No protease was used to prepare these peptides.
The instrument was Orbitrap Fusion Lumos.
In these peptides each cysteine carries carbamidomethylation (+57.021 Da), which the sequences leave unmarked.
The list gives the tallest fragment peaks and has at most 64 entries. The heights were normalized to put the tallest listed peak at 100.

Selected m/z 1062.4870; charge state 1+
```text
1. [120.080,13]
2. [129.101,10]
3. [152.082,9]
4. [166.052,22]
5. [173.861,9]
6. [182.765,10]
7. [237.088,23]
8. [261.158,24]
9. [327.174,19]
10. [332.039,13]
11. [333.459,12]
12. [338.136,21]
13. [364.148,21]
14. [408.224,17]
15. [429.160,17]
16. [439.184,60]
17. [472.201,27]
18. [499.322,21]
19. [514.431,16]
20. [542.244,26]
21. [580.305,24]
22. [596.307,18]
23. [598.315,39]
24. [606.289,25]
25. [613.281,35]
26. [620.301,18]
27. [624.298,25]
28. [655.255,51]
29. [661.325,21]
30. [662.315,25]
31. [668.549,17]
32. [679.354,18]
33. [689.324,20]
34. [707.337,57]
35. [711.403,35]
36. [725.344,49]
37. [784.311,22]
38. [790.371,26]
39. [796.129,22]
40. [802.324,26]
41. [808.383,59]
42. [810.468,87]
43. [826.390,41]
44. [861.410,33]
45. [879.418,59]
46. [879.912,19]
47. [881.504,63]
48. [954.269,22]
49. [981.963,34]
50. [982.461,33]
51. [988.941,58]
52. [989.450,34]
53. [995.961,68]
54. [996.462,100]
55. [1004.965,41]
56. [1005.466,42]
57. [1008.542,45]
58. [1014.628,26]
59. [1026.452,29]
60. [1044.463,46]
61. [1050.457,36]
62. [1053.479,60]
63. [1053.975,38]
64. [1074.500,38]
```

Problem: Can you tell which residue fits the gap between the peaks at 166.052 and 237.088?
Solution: Taking the difference yields 71.036, in agreement with alanine (A), residue mass 71.037.

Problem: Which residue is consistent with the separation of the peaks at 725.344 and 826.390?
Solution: A difference of 101.046 is observed; it matches threonine (T), residue mass 101.048.

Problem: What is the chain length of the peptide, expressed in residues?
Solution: Its length is 9 residues.

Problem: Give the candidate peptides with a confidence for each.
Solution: FLFSETTAM(ox)
Match confidence: fairly confident
Also possible: none

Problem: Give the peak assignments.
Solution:
120.080 immonium F
166.052 y(1)
237.088 y(2)
261.158 b(2)
338.136 y(3)
364.148 int. FSE
408.224 b(3)
439.184 y(4)
596.307 a(5)
606.289 b(5)-18
624.298 b(5)
655.255 y(6)
707.337 b(6)-18
725.344 b(6)
784.311 y(7)-18
802.324 y(7)
808.383 b(7)-18
826.390 b(7)
879.418 b(8)-18
1044.463 p-18

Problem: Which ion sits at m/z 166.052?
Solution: The ion y(1) accounts for m/z 166.052: the last residue (M), charge 1+.